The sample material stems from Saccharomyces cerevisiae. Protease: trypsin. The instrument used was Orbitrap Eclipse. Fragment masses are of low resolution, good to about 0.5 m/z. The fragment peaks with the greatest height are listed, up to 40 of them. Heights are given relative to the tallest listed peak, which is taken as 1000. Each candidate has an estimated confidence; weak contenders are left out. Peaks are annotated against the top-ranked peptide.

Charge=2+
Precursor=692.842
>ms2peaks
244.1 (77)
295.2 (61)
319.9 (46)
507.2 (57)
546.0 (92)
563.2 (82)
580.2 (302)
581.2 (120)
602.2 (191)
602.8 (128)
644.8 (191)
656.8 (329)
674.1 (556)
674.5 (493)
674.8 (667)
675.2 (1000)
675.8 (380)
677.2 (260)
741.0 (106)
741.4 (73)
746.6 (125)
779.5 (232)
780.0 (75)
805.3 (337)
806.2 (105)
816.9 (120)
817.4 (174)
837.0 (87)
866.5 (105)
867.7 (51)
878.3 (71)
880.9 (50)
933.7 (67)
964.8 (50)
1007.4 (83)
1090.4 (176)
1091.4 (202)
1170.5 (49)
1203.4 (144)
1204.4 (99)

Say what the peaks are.
295.2 = y(2), 507.2 = b(4), 563.2 = y(4)-NH3, 580.2 = y(4), 581.2 = y(4) M+1, 677.2 = b(6), 805.3 = b(7), 806.2 = b(7) M+1, 878.3 = y(7), 1007.4 = y(8), 1090.4 = b(9), 1203.4 = b(10), 1204.4 = b(10) M+1

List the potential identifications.
DYVEGLQWVLY
Confidence in the match: 0.99
Not ruled out: none close

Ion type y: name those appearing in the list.
y2, y4, y7 and y8.

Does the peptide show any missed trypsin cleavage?
Count: 0.